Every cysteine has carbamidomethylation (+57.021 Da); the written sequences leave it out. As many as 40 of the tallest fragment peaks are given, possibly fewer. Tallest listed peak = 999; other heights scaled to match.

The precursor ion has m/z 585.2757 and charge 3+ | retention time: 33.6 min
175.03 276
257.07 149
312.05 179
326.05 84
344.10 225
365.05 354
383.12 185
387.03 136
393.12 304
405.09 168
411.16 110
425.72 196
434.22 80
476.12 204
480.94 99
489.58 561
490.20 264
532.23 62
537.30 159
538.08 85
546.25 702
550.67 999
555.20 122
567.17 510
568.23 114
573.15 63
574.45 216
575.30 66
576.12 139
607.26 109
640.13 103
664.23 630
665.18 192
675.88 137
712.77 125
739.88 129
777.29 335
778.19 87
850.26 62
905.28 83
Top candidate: AM(ox)EARAMEARAM(ox)EVR (prob. 55%); alternatively AMEARAM(ox)EARAM(ox)EVR (prob. 5%); alternatively something unlisted (prob. 40%)
Peak identities (top candidate):
175.03	y1
257.07	y2-NH3
489.58	y8++ or b9++
532.23	y4-H2O
555.20	y9++
567.17	b10++
777.29	y6 or b7

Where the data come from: Digestion: trypsin. The data were collected using CID fragmentation. Fragment masses are of low resolution, good to about 0.5 m/z.